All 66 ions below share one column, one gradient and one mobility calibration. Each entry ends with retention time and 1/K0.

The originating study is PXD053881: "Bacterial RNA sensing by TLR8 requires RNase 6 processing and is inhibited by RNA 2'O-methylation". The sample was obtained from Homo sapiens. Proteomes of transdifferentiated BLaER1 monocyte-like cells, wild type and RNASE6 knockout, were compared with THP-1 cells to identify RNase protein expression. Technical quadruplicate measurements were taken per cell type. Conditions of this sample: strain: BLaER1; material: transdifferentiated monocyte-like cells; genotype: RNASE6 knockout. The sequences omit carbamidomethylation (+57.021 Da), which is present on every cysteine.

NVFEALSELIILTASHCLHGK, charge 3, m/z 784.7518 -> 1/K0 1.008, RT 95.2 min
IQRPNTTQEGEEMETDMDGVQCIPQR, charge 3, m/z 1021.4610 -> 1/K0 1.002, RT 52.9 min
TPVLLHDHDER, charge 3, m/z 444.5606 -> 1/K0 0.739, RT 10.4 min
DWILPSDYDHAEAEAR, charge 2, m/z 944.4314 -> 1/K0 1.126, RT 63.9 min
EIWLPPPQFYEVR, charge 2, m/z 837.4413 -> 1/K0 1.043, RT 84.3 min
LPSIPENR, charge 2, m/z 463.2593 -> 1/K0 0.808, RT 28.9 min
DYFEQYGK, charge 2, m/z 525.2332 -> 1/K0 0.865, RT 36.1 min
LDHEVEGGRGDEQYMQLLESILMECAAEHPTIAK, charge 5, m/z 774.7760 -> 1/K0 1.035, RT 88.9 min
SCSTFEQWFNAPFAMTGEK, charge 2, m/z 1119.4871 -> 1/K0 1.172, RT 88.2 min
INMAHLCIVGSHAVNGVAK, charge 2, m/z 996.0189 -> 1/K0 1.218, RT 49.1 min
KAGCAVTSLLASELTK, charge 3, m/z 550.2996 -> 1/K0 0.783, RT 64.5 min
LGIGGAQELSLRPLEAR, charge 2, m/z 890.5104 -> 1/K0 1.177, RT 67.1 min
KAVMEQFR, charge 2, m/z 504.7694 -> 1/K0 0.869, RT 13.5 min
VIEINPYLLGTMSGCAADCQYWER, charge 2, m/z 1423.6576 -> 1/K0 1.399, RT 87.3 min
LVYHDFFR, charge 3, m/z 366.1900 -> 1/K0 0.740, RT 48.6 min
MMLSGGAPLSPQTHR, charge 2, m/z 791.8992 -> 1/K0 1.065, RT 37.3 min
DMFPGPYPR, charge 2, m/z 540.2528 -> 1/K0 0.860, RT 52.7 min
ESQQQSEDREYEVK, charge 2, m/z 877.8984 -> 1/K0 1.098, RT 8.4 min
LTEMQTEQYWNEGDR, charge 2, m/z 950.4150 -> 1/K0 1.098, RT 50.5 min
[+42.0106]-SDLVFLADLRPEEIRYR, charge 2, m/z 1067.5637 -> 1/K0 1.301, RT 87.6 min
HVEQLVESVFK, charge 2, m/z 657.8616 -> 1/K0 0.948, RT 60.3 min
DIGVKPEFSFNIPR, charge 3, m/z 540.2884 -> 1/K0 0.788, RT 73.6 min
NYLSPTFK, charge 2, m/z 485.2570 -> 1/K0 0.829, RT 37.9 min
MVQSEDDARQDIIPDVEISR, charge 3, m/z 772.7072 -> 1/K0 0.919, RT 61.9 min
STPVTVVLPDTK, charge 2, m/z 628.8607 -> 1/K0 0.930, RT 50.5 min
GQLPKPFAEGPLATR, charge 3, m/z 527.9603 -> 1/K0 0.759, RT 53.2 min
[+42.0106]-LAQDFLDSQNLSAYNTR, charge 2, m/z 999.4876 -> 1/K0 1.156, RT 76.8 min
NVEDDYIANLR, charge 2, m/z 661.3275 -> 1/K0 0.954, RT 53.8 min
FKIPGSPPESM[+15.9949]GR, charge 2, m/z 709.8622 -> 1/K0 0.975, RT 32.4 min
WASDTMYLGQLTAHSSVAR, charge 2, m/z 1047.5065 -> 1/K0 1.326, RT 66.3 min
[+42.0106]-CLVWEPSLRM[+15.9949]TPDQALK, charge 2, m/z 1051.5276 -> 1/K0 1.201, RT 79.5 min
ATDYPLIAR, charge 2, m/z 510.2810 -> 1/K0 0.854, RT 37.3 min
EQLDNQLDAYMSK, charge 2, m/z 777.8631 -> 1/K0 1.024, RT 56.0 min
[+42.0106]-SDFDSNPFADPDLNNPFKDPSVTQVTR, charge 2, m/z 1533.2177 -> 1/K0 1.441, RT 85.9 min
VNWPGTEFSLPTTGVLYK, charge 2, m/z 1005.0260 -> 1/K0 1.178, RT 85.9 min
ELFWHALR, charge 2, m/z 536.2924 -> 1/K0 0.881, RT 54.6 min
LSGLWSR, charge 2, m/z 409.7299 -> 1/K0 0.760, RT 37.4 min
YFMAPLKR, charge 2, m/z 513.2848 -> 1/K0 0.882, RT 30.6 min
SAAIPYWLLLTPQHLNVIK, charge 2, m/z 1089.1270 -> 1/K0 1.329, RT 88.1 min
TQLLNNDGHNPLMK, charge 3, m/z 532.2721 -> 1/K0 0.798, RT 38.6 min
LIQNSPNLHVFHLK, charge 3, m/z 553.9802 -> 1/K0 0.859, RT 48.3 min
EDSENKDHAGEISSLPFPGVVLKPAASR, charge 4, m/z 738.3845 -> 1/K0 1.003, RT 67.5 min
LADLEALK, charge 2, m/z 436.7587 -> 1/K0 0.805, RT 41.2 min
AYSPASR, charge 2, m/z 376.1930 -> 1/K0 0.738, RT 5.9 min
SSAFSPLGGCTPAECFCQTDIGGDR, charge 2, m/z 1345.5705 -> 1/K0 1.338, RT 73.3 min
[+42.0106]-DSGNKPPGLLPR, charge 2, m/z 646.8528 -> 1/K0 0.949, RT 30.9 min
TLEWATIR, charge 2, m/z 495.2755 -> 1/K0 0.819, RT 52.5 min
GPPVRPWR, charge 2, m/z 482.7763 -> 1/K0 0.802, RT 15.5 min
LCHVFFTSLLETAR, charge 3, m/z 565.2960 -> 1/K0 0.833, RT 76.5 min
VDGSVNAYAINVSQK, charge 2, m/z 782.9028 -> 1/K0 1.024, RT 42.5 min
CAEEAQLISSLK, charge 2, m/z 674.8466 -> 1/K0 0.981, RT 53.6 min
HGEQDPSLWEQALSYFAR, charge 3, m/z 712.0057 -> 1/K0 0.879, RT 89.7 min
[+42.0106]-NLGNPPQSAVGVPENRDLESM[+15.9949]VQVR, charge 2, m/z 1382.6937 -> 1/K0 1.537, RT 88.6 min
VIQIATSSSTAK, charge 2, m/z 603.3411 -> 1/K0 0.924, RT 19.8 min
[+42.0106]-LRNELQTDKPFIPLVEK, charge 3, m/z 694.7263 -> 1/K0 0.926, RT 68.6 min
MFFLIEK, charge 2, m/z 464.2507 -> 1/K0 0.803, RT 71.2 min
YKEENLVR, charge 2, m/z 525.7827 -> 1/K0 0.875, RT 9.9 min
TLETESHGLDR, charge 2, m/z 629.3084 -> 1/K0 0.948, RT 11.6 min
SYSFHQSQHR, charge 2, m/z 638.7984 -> 1/K0 0.922, RT 6.0 min
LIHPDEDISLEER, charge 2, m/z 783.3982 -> 1/K0 1.042, RT 43.6 min
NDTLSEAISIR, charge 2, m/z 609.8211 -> 1/K0 0.919, RT 52.6 min
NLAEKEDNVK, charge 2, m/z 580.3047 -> 1/K0 0.904, RT 6.6 min
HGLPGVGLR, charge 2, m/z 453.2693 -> 1/K0 0.802, RT 13.6 min
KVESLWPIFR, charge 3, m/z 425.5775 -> 1/K0 0.746, RT 71.7 min
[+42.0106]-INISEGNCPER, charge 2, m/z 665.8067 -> 1/K0 0.931, RT 33.9 min
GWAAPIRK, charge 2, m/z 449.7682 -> 1/K0 0.817, RT 15.9 min